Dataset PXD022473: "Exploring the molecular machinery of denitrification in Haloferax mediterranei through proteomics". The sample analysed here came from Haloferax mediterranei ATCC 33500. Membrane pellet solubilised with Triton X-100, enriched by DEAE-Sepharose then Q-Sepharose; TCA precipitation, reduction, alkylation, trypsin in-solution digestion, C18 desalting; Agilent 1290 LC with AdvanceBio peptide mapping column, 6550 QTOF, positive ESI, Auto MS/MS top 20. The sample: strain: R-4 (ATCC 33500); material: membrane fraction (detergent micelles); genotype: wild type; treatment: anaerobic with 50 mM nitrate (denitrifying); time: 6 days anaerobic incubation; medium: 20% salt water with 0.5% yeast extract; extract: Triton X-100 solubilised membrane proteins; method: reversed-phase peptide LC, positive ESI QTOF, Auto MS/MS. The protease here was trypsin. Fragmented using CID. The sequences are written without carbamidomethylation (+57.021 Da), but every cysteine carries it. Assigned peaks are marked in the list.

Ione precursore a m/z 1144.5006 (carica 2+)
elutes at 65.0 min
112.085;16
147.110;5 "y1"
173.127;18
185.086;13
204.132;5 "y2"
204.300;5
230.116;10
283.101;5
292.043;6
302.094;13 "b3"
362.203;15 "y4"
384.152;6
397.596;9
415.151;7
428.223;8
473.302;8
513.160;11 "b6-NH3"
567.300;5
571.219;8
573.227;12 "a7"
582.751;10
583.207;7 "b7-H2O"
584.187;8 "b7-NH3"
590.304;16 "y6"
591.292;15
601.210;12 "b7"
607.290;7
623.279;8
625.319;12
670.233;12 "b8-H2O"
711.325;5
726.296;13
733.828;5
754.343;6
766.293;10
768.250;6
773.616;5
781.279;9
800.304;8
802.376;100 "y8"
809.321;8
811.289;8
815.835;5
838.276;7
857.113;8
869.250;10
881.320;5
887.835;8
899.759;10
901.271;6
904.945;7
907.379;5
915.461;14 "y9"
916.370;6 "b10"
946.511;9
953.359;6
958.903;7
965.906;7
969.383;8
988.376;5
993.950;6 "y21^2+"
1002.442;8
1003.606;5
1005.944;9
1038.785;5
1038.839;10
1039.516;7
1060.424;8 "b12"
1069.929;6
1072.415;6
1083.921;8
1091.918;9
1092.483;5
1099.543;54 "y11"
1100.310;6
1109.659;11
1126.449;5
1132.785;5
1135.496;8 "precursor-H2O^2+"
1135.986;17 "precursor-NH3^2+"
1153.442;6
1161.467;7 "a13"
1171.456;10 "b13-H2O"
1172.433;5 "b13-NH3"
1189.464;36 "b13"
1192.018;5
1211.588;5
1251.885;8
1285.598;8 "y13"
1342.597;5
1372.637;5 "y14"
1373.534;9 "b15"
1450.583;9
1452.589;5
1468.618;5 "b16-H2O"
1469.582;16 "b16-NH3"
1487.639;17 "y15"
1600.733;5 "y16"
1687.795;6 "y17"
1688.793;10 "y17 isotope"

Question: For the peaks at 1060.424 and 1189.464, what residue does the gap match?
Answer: Spacing 129.040 -> glutamate (E), residue mass 129.043.

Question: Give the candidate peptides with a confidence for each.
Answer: DGEGNGASLDSGEPSIPDPMSAGK
Estimated probability: 99%
Other contenders: -